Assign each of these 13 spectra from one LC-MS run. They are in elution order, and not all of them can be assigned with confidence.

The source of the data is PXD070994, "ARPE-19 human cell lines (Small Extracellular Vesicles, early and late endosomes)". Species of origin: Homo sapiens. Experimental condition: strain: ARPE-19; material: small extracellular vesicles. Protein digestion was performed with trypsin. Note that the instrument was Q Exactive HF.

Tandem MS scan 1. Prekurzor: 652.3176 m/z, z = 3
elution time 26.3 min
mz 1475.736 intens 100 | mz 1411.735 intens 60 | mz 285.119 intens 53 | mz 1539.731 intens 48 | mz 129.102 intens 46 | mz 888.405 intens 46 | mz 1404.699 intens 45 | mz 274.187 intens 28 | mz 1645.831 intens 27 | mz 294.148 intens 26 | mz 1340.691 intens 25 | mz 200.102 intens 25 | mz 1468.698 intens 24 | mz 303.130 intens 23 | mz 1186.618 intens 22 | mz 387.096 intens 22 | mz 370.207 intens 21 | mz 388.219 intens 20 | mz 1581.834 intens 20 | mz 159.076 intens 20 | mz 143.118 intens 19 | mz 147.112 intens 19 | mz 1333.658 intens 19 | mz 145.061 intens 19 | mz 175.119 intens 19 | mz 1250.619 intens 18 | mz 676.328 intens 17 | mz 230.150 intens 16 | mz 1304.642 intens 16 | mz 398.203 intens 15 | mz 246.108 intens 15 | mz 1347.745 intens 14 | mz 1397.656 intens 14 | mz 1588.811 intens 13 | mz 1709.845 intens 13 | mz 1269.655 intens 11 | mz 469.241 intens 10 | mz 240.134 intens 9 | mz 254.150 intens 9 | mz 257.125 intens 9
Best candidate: SGTGIAAMSVM[Dioxidation]RPEQIM[Oxidation]K
Conf.: very low, 30%
Not ruled out: SGTGIAAM[Dioxidation]SVMRPEQIM[Oxidation]K (very low, 10%)
The peaks do not settle the modification site.
Explained peaks under the best match: [(129.102, "y1-H2O"), (145.061, "b2"), (147.112, "y1"), (230.150, "y2-CH4SO"), (246.108, "b3"), (285.119, "b4-H2O"), (294.148, "y2"), (303.130, "b4"), (398.203, "b5-H2O"), (469.241, "b6-H2O"), (1333.658, "y11-CH4SO"), (1397.656, "y11"), (1404.699, "y12-CH4SO"), (1468.698, "y12"), (1475.736, "y13-CH4SO"), (1539.731, "y13"), (1588.811, "y14-CH4SO"), (1645.831, "y15-CH4SO"), (1709.845, "y15")]

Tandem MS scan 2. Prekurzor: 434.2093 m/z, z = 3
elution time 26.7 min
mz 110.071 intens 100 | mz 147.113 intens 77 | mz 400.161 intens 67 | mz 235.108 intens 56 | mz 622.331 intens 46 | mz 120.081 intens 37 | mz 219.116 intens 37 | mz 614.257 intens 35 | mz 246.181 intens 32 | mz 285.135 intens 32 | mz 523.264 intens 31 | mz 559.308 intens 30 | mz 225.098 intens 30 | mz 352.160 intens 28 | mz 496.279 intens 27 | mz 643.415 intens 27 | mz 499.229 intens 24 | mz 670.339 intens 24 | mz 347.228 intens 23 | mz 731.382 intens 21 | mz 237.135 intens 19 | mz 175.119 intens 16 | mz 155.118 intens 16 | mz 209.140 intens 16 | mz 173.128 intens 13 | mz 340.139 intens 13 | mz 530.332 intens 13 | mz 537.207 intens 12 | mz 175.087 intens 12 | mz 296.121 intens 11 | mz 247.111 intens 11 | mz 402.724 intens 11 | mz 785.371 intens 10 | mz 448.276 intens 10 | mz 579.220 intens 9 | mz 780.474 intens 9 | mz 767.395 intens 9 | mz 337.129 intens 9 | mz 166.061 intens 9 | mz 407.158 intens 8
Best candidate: DFHVDE[Dehydrated]QTTVK
Conf.: moderate, 75%
Not ruled out: DFHVD[Dehydrated]EQTTVK (very low, 15%)
The peaks do not settle the modification site.
Explained peaks under the best match: [(110.071, "imm H"), (120.081, "imm F"), (147.113, "y1"), (209.140, "internal HV-CO"), (235.108, "a2"), (237.135, "internal HV"), (246.181, "y2"), (285.135, "internal FH"), (347.228, "y3"), (352.160, "internal HVD"), (400.161, "b3"), (448.276, "y4"), (499.229, "b4"), (559.308, "y5-NH3"), (614.257, "b5"), (670.339, "y6-NH3"), (785.371, "y7-NH3")]

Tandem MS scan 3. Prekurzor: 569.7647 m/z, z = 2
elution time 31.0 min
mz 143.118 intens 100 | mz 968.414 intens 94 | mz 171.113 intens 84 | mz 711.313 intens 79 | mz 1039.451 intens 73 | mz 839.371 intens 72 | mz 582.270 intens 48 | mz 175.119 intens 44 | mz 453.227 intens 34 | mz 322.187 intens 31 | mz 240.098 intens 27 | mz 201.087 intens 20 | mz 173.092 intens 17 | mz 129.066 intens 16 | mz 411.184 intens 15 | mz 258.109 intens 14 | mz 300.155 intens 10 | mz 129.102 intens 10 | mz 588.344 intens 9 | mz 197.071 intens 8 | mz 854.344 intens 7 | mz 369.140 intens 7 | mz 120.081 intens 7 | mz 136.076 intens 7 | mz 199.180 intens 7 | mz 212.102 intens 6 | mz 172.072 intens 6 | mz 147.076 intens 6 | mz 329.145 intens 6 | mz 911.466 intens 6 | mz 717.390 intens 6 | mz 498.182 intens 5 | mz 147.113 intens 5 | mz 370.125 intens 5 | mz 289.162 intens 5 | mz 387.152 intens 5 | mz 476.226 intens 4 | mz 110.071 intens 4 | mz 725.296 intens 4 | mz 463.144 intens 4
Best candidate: VAEQEEMFR
Conf.: very high, 99%
Explained peaks: [(120.081, "imm F"), (143.118, "a2"), (171.113, "b2"), (173.092, "internal AE-CO"), (175.119, "y1"), (201.087, "internal AE"), (240.098, "internal EQ-H2O"), (258.109, "internal EQ"), (300.155, "b3"), (322.187, "y2"), (329.145, "internal AEQ"), (369.140, "internal EQE-H2O"), (387.152, "internal EQE"), (411.184, "b4-NH3"), (453.227, "y3"), (582.270, "y4"), (711.313, "y5"), (839.371, "y6"), (968.414, "y7"), (1039.451, "y8")]

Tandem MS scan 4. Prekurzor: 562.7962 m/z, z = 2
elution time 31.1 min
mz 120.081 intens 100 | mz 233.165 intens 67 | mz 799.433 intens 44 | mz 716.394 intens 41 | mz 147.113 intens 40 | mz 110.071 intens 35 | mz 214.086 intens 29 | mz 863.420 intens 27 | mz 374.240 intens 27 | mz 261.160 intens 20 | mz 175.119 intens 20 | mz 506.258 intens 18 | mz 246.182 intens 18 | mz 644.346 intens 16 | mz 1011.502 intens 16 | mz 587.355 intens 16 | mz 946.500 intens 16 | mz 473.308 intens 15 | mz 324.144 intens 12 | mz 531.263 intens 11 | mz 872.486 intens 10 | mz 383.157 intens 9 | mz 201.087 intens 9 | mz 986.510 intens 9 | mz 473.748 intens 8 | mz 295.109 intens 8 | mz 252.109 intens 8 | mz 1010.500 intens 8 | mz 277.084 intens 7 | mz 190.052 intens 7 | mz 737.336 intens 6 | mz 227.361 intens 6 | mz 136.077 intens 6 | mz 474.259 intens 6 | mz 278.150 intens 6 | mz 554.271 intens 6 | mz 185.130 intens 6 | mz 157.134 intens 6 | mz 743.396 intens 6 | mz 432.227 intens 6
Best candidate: IFM[Oxidation]ENVGAVK at M+1
Conf.: very high, 99%
Explained peaks: [(120.081, "imm F"), (147.113, "y1"), (233.165, "a2"), (246.182, "y2"), (261.160, "b2"), (277.084, "internal M[Oxidation]E"), (374.240, "y4"), (473.308, "y5"), (587.355, "y6"), (716.394, "y7"), (799.433, "y8-CH4SO"), (946.500, "y9-CH4SO"), (1010.500, "y9"), (1011.502, "y9 isotope")]

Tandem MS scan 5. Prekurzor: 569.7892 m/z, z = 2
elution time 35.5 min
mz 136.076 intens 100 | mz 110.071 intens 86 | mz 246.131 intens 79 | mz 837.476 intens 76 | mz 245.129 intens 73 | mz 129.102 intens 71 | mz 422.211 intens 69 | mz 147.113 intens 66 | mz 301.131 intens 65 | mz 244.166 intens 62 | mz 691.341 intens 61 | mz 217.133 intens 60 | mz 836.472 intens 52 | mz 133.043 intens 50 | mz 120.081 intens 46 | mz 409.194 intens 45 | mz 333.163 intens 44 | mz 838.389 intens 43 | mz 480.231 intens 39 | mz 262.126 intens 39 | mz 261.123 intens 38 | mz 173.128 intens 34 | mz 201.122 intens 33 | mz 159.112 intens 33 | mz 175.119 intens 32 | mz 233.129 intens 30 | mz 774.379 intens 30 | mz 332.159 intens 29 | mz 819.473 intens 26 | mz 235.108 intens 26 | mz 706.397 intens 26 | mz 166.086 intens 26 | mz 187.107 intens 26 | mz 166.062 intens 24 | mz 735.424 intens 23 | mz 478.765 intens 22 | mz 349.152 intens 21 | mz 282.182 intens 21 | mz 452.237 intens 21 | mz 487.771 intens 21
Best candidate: LSVM[Oxidation]GC[Carbamidomethyl]DVLK at M+1
Conf.: moderate, 75%
Explained peaks: [(129.102, "y1-H2O"), (133.043, "imm C(cam)"), (147.113, "y1"), (173.128, "a2"), (201.122, "b2"), (282.182, "b3-H2O"), (691.341, "y6"), (774.379, "y7-CH4SO"), (838.389, "y7")]

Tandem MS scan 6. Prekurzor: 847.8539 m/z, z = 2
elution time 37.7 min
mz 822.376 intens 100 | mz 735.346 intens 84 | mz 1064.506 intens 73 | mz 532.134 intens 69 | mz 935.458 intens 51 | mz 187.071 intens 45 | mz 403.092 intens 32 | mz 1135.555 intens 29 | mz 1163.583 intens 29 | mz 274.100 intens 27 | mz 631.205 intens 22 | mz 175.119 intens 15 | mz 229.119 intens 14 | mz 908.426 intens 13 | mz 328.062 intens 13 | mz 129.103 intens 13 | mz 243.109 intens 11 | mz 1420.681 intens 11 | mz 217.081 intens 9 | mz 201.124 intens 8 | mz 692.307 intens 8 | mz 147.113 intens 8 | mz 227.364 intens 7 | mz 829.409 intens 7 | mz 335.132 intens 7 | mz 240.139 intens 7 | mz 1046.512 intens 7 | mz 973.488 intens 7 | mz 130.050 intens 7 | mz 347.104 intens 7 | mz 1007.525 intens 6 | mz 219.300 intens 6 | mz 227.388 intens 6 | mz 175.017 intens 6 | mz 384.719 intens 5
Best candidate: C[Pyro-carbamidomethyl]DSGEVELSPC[Carbamidomethyl]TTTR
Conf.: moderate, 70%
Explained peaks: [(175.119, "y1"), (187.071, "internal GE"), (201.124, "internal LS"), (229.119, "internal EV"), (328.062, "b3-H2O"), (403.092, "b4"), (532.134, "b5"), (631.205, "b6"), (735.346, "y6"), (822.376, "y7"), (935.458, "y8"), (1064.506, "y9"), (1163.583, "y10")]

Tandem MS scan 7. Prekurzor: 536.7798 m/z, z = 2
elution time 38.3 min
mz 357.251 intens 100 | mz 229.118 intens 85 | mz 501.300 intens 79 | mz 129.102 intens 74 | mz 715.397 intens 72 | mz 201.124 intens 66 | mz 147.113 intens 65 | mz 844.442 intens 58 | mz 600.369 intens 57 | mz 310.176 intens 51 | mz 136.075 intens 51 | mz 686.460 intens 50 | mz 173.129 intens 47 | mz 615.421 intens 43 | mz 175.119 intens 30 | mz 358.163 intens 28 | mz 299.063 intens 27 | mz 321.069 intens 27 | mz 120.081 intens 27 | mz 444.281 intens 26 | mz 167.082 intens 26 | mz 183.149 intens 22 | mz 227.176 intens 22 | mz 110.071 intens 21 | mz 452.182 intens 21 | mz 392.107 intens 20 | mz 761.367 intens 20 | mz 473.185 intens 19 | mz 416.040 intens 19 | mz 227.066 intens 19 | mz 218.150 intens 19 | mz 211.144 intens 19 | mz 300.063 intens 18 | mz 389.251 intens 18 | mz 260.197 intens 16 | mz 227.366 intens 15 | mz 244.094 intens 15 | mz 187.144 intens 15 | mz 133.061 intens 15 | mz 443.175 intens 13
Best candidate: [Formyl]-TVEDVGSPLK
Conf.: moderate, 80%
Not ruled out: T[Formyl]VEDVGSPLK (very low, 10%)
The peaks do not settle the modification site.
Explained peaks under the best match: [(129.102, "y1-H2O"), (147.113, "y1"), (183.149, "internal PL-CO"), (201.124, "a2"), (211.144, "internal PL"), (229.118, "b2"), (260.197, "y2"), (357.251, "y3"), (358.163, "b3"), (444.281, "y4"), (473.185, "b4"), (501.300, "y5"), (600.369, "y6"), (715.397, "y7"), (844.442, "y8")]

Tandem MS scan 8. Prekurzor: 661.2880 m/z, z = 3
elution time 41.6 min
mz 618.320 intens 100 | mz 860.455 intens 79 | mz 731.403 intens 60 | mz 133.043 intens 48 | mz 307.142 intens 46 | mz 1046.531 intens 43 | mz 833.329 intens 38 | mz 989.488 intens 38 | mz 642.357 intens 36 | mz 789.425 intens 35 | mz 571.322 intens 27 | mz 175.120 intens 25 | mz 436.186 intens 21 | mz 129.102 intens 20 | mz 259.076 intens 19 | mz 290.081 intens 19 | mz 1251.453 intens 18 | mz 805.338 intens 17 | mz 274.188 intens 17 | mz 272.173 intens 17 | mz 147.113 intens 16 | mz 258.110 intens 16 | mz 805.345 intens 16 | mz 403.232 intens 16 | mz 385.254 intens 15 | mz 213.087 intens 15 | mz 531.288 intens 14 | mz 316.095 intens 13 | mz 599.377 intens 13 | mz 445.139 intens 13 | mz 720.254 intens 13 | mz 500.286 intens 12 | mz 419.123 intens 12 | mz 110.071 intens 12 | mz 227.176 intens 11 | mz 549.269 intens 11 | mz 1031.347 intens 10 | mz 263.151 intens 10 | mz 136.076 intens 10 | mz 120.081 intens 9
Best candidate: N[Ammonia-loss]PC[Carbamidomethyl]HNGGLC[Carbamidomethyl]EEISQEVR
Conf.: very low, 35%
Not ruled out: NPC[Carbamidomethyl]HN[Ammonia-loss]GGLC[Carbamidomethyl]EEISQEVR (very low, 35%)
The peaks do not settle the modification site.
Explained peaks under the best match: [(110.071, "imm H"), (133.043, "imm C(cam)"), (175.120, "y1"), (258.110, "internal QE"), (274.188, "y2"), (290.081, "internal C[Carbamidomethyl]E"), (403.232, "y3"), (419.123, "internal C[Carbamidomethyl]EE"), (531.288, "y4"), (618.320, "y5"), (720.254, "b7"), (731.403, "y6"), (805.345, "a8"), (833.329, "b8"), (860.455, "y7"), (989.488, "y8"), (1251.453, "b11")]

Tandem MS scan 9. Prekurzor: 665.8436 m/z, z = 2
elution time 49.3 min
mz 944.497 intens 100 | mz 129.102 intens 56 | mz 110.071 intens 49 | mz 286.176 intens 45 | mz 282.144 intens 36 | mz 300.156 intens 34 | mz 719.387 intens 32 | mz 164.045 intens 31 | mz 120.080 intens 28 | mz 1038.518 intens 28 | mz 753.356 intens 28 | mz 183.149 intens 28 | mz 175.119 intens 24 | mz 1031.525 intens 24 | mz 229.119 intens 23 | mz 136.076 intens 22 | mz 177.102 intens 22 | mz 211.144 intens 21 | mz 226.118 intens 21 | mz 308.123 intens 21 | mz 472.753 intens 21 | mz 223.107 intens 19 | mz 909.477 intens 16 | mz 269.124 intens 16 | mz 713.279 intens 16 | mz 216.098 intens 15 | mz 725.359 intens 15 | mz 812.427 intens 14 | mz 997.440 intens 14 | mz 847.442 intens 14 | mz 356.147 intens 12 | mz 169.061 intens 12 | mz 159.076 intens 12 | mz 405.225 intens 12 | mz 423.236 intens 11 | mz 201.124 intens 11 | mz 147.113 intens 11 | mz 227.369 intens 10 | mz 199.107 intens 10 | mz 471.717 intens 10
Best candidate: [Formyl]-VTASPQSLC[Carbamidomethyl]ALR
Conf.: moderate, 70%
Not ruled out: VT[Formyl]ASPQSLC[Carbamidomethyl]ALR (very low, 15%)
The peaks do not settle the modification site.
Explained peaks under the best match: [(175.119, "y1"), (201.124, "a2"), (229.119, "b2"), (282.144, "b3-H2O"), (300.156, "b3"), (472.753, "y8(2+)"), (719.387, "y6"), (847.442, "y7"), (944.497, "y8"), (1031.525, "y9")]

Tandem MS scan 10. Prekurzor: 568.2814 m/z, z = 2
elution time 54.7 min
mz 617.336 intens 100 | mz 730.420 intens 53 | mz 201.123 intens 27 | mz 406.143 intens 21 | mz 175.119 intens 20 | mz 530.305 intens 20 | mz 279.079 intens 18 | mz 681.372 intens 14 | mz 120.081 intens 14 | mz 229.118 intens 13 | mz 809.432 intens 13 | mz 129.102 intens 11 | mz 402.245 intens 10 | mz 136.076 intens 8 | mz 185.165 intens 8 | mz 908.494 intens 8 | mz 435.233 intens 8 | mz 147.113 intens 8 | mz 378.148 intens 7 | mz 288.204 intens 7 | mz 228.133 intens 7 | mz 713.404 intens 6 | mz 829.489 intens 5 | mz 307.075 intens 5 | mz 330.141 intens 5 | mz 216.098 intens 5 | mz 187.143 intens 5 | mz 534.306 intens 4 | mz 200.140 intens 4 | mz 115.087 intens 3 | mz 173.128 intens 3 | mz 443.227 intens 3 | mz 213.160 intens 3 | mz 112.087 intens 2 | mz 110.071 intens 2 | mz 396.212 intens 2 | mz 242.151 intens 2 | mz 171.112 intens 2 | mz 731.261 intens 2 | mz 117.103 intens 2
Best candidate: C[Pyro-carbamidomethyl]YVLSQNLR
Conf.: moderate, 75%
Explained peaks: [(112.087, "imm R-NH3"), (136.076, "imm Y"), (173.128, "internal LS-CO"), (175.119, "y1"), (185.165, "internal VL-CO"), (200.140, "internal NL-CO"), (201.123, "internal LS"), (213.160, "internal VL"), (216.098, "internal SQ"), (228.133, "internal NL"), (279.079, "a2"), (288.204, "y2"), (307.075, "b2"), (330.141, "internal SQN"), (378.148, "a3"), (402.245, "y3"), (406.143, "b3"), (443.227, "internal LSQN"), (530.305, "y4"), (617.336, "y5"), (730.420, "y6"), (829.489, "y7")]

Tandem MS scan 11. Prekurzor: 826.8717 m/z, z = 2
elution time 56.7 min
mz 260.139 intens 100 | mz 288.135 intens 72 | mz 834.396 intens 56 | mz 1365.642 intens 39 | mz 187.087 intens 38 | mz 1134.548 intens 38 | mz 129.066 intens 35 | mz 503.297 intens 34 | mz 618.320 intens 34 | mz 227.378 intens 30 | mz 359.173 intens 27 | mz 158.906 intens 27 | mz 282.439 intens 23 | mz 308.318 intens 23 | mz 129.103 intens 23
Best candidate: TWAC[Carbamidomethyl]SNVSEN[Deamidated]GWLK
Conf.: high, 90%
Explained peaks: [(129.103, "y1-H2O"), (260.139, "a2"), (288.135, "b2"), (359.173, "b3"), (503.297, "y4"), (618.320, "y5"), (834.396, "y7"), (1134.548, "y10")]

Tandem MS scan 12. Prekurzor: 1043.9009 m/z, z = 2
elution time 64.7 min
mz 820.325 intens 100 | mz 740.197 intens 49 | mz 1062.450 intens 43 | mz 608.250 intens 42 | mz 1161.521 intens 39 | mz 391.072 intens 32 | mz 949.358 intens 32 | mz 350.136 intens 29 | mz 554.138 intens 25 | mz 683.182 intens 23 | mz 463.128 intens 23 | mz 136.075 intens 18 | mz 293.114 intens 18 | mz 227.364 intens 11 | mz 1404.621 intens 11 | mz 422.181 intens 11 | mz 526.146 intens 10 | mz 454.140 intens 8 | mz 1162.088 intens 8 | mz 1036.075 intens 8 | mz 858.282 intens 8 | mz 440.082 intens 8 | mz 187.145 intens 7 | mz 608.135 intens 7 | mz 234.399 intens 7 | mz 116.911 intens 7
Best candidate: C[Pyro-carbamidomethyl]SC[Carbamidomethyl]YEGWVLEPDGESC[Carbamidomethyl]R
Conf.: moderate, 75%
Explained peaks: [(136.075, "imm Y"), (293.114, "internal YE"), (350.136, "internal YEG"), (391.072, "b3"), (422.181, "y3"), (526.146, "a4"), (554.138, "b4"), (608.250, "y5"), (683.182, "b5"), (740.197, "b6"), (820.325, "y7"), (949.358, "y8"), (1062.450, "y9"), (1161.521, "y10"), (1404.621, "y12")]

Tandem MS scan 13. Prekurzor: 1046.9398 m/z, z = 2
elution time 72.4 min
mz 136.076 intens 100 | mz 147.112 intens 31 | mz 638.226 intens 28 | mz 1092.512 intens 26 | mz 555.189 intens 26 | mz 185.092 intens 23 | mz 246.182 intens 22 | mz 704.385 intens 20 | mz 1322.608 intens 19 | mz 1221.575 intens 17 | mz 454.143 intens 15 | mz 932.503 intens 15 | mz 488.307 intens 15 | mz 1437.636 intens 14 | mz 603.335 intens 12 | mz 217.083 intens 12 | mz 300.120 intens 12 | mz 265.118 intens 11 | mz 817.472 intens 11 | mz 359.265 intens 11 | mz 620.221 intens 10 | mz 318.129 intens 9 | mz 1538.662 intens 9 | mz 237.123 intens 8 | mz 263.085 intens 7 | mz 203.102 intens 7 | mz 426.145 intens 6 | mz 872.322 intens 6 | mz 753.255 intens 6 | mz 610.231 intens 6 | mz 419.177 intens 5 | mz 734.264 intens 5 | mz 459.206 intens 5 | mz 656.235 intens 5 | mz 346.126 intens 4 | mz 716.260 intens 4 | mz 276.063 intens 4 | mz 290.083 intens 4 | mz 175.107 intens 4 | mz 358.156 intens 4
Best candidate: C[Pyro-carbamidomethyl]FYTTDTEC[Carbamidomethyl]DLTDEIVK
Conf.: moderate, 70%
Explained peaks: [(136.076, "imm Y"), (147.112, "y1"), (175.107, "internal TT-CO"), (185.092, "internal TT-H2O"), (203.102, "internal TT"), (217.083, "internal TD"), (237.123, "internal YT-CO"), (246.182, "y2"), (263.085, "a2"), (265.118, "internal YT"), (276.063, "internal C[Carbamidomethyl]D"), (300.120, "internal TTD-H2O"), (318.129, "internal TTD"), (346.126, "internal DTE"), (359.265, "y3"), (419.177, "internal TTDT"), (426.145, "a3"), (454.143, "b3"), (459.206, "internal LTDE"), (488.307, "y4"), (555.189, "b4"), (603.335, "y5"), (638.226, "b5-H2O"), (656.235, "b5"), (704.385, "y6"), (753.255, "b6-H2O"), (817.472, "y7"), (872.322, "b7"), (932.503, "y8"), (1092.512, "y9"), (1221.575, "y10"), (1322.608, "y11"), (1437.636, "y12"), (1538.662, "y13")]